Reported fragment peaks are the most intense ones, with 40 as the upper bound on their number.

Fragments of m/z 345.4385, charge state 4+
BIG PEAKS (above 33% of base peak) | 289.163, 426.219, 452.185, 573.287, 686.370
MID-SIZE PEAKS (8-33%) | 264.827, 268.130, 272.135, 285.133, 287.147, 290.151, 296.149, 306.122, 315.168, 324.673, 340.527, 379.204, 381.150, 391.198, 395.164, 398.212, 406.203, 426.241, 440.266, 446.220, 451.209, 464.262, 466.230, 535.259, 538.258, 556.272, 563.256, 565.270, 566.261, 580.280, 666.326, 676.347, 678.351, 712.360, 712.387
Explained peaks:
289.163 y2
426.219 y3
573.287 y4
287.147 y4++
686.370 y5
464.262 y8++
315.168 b3
580.280 b6
272.135 y2-NH3
563.256 b6-NH3
676.347 b7-NH3
285.133 int(FH)
379.204 int(HGAL)
381.150 int(GEHG)
395.164 int(EHGA)
Best match: KGEHGALLFHNR, probability 0.99
Formula: C61H95N21O16
Monoisotopic mass: 1377.7266 Da
Mass error: -1.2 ppm
Intensity explained: 53%
Order not shown by the fragments: K1-E3, G5-A6, N11-R12

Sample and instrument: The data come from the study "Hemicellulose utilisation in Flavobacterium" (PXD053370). In terms of species, the sample is from Flavobacterium sp. F52. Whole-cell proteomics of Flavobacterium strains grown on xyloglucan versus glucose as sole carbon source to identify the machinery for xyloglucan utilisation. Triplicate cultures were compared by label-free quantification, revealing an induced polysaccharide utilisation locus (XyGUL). The sample: material: whole cells; medium: minimal A medium with glucose. The digestion used trypsin. MS/MS acquired on Orbitrap Fusion.